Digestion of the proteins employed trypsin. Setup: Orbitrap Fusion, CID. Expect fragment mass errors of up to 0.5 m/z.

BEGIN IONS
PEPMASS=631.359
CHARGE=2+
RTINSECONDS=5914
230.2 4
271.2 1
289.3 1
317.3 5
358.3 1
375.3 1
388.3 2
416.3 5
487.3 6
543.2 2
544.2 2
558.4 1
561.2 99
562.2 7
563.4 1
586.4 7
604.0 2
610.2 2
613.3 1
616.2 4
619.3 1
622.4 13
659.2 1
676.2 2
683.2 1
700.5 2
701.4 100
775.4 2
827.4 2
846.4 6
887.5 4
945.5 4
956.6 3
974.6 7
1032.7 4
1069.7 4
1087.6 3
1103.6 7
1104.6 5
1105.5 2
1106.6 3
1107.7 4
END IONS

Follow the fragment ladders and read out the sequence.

The 2+ precursor at m/z 631.359 corresponds to a neutral mass of 1260.703 Da.

y series, C-terminal residue first, counted from water plus a proton (19.018):
y? 375.3: +356.3 = residues not identified by this step
y? 561.2: +185.9 = W
y? 676.2: +115.0 = D
y? 775.4: +99.2 = V
y? 846.4: +71.0 = A
y? 945.5: +99.1 = V
Whole peptide (MH+) minus the last y ion: 316.2 = S with the terminal +229.16

b series, read from the N-terminus, starting from a proton (1.007):
b1 317.3: +316.3 = S with the terminal +229.16
b2 416.3: +99.0 = V
b3 487.3: +71.0 = A
b4 586.4: +99.1 = V
b5 701.4: +115.0 = D
b6 887.5: +186.1 = W
b7 974.6: +87.1 = S
b8 1087.6: +113.0 = L/I
The whole peptide (MH+ - H2O) lies 156.1 above the last b ion, matching R

The matching peptide is [TMT6plex]-SVAVDWSIR; 1260.703 Da is its calculated mass. Telling L from I takes more than these masses.

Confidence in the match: 99%
Interpreted peaks:
375.3	y3
561.2	y4
676.2	y5
775.4	y6
846.4	y7
945.5	y8
317.3	b1
416.3	b2
487.3	b3
586.4	b4
701.4	b5
887.5	b6
974.6	b7
1087.6	b8
543.2	y4-H2O
544.2	y4-NH3
956.6	b7-H2O
1069.7	b8-H2O
622.4	p-H2O²⁺
562.2	y4 13C